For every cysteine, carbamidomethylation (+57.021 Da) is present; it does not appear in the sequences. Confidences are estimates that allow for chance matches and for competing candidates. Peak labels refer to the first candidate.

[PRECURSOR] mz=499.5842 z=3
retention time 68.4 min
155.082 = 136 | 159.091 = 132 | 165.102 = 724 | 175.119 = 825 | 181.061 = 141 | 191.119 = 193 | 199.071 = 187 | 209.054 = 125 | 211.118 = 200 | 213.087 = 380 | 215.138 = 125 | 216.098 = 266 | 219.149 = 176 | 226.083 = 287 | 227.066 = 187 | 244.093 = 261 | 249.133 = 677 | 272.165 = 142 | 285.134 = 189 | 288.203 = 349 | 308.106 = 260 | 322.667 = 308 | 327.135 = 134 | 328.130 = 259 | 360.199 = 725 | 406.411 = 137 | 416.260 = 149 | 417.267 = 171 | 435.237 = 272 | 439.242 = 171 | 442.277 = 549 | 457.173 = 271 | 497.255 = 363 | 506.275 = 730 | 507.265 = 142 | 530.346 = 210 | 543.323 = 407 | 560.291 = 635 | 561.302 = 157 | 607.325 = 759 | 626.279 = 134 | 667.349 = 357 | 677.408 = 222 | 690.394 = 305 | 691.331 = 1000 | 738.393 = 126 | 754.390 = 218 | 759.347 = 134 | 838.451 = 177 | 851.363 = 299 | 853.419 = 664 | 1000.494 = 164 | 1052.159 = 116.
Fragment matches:
| m/z | ion |
|---|---|
| 175.119 | y(1) +R |
| 360.199 | y(3) +GQ |
| 497.255 | y(4) +H |
| 249.133 | y(4)^2 |
| 322.667 | y(5)^2 +F |
| 759.347 | y(6) +D |
| 439.242 | b(4) |
| 667.349 | b(6) +LD |
| 738.393 | b(7) +A |
| 853.419 | b(8) +D |
| 1000.494 | b(9) +F |
| 211.118 | b(2)-NH3 |
| 626.279 | int PNLDAD |
Top candidate: ARPNLDADFHGQR
Probability correct: 0.99
Calculated mass: 1495.7280 Da
Error: +1.8 ppm
Explained intensity: 30%
Bonds covered: 7 of 12
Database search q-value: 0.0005
Protein: Phosphoribosylformylglycinamidine cyclo-ligase (purM, Q1LJ92)
Peptide ends: one end was not made by the enzyme

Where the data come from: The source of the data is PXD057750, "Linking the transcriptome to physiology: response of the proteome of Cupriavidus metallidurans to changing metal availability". The specimen is from Cupriavidus metallidurans CH34. Conditions of this sample: medium: Tris-buffered mineral salt medium with sodium gluconate. Proteins were cut into peptides with trypsin. Mass spectrometer Orbitrap Exploris 480, fragmentation HCD.